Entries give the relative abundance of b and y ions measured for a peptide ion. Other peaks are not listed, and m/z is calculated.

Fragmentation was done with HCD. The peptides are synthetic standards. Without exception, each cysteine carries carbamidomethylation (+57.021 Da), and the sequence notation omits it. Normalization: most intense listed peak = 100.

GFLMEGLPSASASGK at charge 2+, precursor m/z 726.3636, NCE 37
147.113  9 "y1"
204.134  7 "y2"
205.097  43 "b2"
291.166  20 "y3"
318.181  32 "b3"
352.682  2 "y8++"
362.203  13 "y4"
449.235  23 "y5"
502.256  2 "y11++"
520.273  13 "y6"
607.305  9 "y7"
635.286  1 "b6"
704.357  100 "y8"
817.441  7 "y9"
874.463  19 "y10"
1003.492  12 "b10"
1003.505  12 "y11"
1134.546  6 "y12"

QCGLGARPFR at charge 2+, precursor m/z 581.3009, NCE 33
175.119  100 "y1"
289.096  17 "b2"
408.746  11 "y7++"
419.240  50 "y3"
437.256  27 "y8++"
494.245  19 "b9++"
517.272  32 "y9++"
743.362  19 "b7"
873.505  15 "y8"
987.483  31 "b9"

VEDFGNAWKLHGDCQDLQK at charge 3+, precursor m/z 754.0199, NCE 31
147.113  26 "y1"
229.118  95 "b2"
275.171  22 "y2"
344.145  79 "b3"
388.255  36 "y3"
503.282  7 "y4"
548.235  2 "b5"
550.743  15 "y9++"
607.285  5 "y10++"
631.341  11 "y5"
649.320  4 "b11++"
671.333  14 "y11++"
733.315  5 "b7"
764.372  24 "y12++"
791.372  20 "y6"
799.891  24 "y13++"
856.912  18 "y14++"
879.389  5 "b15++"
885.423  78 "y15++"
906.399  8 "y7"
919.394  5 "b8"
936.902  14 "b16++"
958.957  49 "y16++"
963.420  55 "y8"
993.444  2 "b17++"
1016.471  100 "y17++"
1080.992  31 "y18++"
1100.479  41 "y9"
1160.573  2 "b10"
1213.563  23 "y10"
1341.658  9 "y11"

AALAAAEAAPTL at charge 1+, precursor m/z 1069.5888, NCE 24
143.081  1 "b2"
233.150  1 "y2"
256.166  1 "b3"
327.203  4 "b4"
330.202  10 "y3"
398.240  14 "b5"
401.239  5 "y4"
469.277  18 "b6"
472.277  1 "y5"
598.320  37 "b7"
601.319  3 "y6"
669.357  94 "b8"
672.356  3 "y7"
740.394  100 "b9"
743.393  1 "y8"
814.430  1 "y9"
837.446  2 "b10"
927.515  1 "y10"
938.494  1 "b11"

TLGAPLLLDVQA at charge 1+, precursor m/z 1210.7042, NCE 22
218.114  1 "y2"
343.198  1 "b4"
545.293  3 "y5"
553.334  6 "b6"
658.377  11 "y6"
666.419  31 "b7"
779.503  46 "b8"
868.514  70 "y8"
894.529  40 "b9"
939.551  7 "y9"
993.598  100 "b10"
996.572  22 "y10"
1109.656  1 "y11"
1121.656  59 "b11"

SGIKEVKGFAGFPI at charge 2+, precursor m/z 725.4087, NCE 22
229.155  100 "y2"
258.145  2 "b3"
376.223  5 "y3"
386.240  2 "b4"
433.245  2 "y4"
504.282  2 "y5"
509.290  2 "b10++"
515.282  5 "b5"
537.801  1 "b11++"
596.840  9 "y11++"
611.335  44 "b12++"
614.351  9 "b6"
653.382  1 "y12++"
659.861  17 "b13++"
708.372  4 "y7"
742.446  6 "b7"
799.467  1 "b8"
836.466  4 "y8"
935.535  3 "y9"
946.536  5 "b9"
1017.573  6 "b10"
1064.578  6 "y10"
1074.594  4 "b11"
1192.672  1 "y11"
1221.663  63 "b12"

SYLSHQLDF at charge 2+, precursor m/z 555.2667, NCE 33
166.086  100 "y1"
251.103  43 "b2"
281.113  33 "y2"
588.278  12 "b5"
659.315  11 "y5"
716.336  29 "b6"
746.347  21 "y6"
829.420  11 "b7"
859.431  19 "y7"
944.447  16 "b8"

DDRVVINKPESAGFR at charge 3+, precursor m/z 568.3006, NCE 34
175.119  15 "y1"
225.627  1 "y4++"
231.061  2 "b2"
243.619  1 "b4++"
293.153  2 "b5++"
322.187  2 "y2"
349.695  1 "b6++"
379.209  9 "y3"
382.190  100 "y7++"
387.162  12 "b3"
406.717  1 "b7++"
446.238  11 "y8++"
450.246  11 "y4"
470.764  1 "b8++"
486.231  15 "b4"
503.259  2 "y9++"
519.291  7 "b9++"
537.278  50 "y5"
559.801  2 "y10++"
583.812  1 "b10++"
585.299  44 "b5"
609.336  2 "y11++"
627.328  1 "b11++"
658.870  1 "y12++"
666.321  27 "y6"
691.357  1 "b13++"
698.383  30 "b6"
763.373  99 "y7"
794.434  1 "y14++"
812.426  25 "b7"
891.468  2 "y8"
940.521  20 "b8"
1005.511  2 "y9"

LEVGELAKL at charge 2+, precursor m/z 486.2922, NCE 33
132.102  100 "y1"
243.134  50 "b2"
260.197  60 "y2"
630.382  24 "y6"
641.350  34 "b6"
729.451  30 "y7"
840.483  11 "b8"
858.493  18 "y8"

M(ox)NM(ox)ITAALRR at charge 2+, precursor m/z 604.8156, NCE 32
175.119  100 "y1"
262.086  36 "b2"
331.220  5 "y2"
344.217  7 "y6++"
400.759  6 "y7++"
409.121  26 "b3"
444.304  5 "y3"
474.276  11 "y8++"
515.341  9 "y4"
586.378  14 "y5"
687.426  38 "y6"
800.510  16 "y7"
1034.512  9 "b9"

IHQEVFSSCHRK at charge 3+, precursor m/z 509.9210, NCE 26
147.113  1 "y1"
220.640  1 "y3++"
251.150  45 "b2"
300.655  2 "y4++"
303.214  2 "y2"
304.164  1 "b5++"
344.171  4 "y5++"
379.209  6 "b3"
387.687  4 "y6++"
421.214  1 "b7++"
440.273  5 "y3"
461.222  7 "y7++"
508.251  5 "b4"
510.756  7 "y8++"
575.277  15 "y9++"
600.303  5 "y4"
607.320  9 "b5"
613.275  1 "b10++"
639.306  100 "y10++"
687.336  6 "y5"
691.325  2 "b11++"
707.836  15 "y11++"
754.388  3 "b6"
774.368  10 "y6"
841.420  1 "b7"
921.436  5 "y7"
1020.504  2 "y8"
1149.547  1 "y9"

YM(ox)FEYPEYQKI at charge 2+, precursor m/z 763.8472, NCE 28
132.102  1 "y1"
260.197  27 "y2"
311.106  80 "b2"
388.255  9 "y3"
389.211  1 "y6++"
458.174  21 "b3"
551.319  15 "y4"
587.217  31 "b4"
680.361  5 "y5"
682.316  4 "y10++"
750.280  13 "b5"
777.414  93 "y6"
847.333  2 "b6"
940.477  54 "y7"
976.376  7 "b7"
1069.520  26 "y8"
1139.439  4 "b8"
1216.589  100 "y9"
1267.498  5 "b9"
1363.624  4 "y10"